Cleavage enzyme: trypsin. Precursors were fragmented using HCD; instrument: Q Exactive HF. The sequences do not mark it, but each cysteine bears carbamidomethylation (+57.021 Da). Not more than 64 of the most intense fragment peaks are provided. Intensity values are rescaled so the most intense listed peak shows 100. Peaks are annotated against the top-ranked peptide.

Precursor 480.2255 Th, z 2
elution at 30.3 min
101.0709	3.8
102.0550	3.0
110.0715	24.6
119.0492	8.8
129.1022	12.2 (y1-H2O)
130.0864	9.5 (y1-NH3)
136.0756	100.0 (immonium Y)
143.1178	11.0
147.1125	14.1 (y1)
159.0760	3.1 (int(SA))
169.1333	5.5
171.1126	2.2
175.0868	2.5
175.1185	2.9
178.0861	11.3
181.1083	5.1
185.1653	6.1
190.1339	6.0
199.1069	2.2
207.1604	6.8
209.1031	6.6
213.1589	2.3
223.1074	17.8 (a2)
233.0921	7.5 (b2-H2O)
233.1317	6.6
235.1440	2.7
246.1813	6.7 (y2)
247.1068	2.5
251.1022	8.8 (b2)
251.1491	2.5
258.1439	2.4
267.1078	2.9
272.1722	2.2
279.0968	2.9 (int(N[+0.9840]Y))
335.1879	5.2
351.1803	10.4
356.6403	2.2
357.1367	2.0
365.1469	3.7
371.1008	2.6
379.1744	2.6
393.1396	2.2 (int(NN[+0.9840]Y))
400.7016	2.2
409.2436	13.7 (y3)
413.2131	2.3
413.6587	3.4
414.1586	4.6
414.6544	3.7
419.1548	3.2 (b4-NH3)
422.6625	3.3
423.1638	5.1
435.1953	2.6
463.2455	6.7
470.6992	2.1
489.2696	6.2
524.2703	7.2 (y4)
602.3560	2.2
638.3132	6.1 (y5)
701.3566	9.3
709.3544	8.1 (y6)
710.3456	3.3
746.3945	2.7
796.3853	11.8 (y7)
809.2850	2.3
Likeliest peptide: YSANN[+0.9840]YVK
Chance of being right: 98%
Modifications: deamidation on N5
Molecular formula: C43H62N10O15
Calculated mass: 958.4396 Da
Mass error: -3.3 ppm
Bonds covered: 7 of 7
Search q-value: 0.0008
Measured neutral mass: 958.436 Da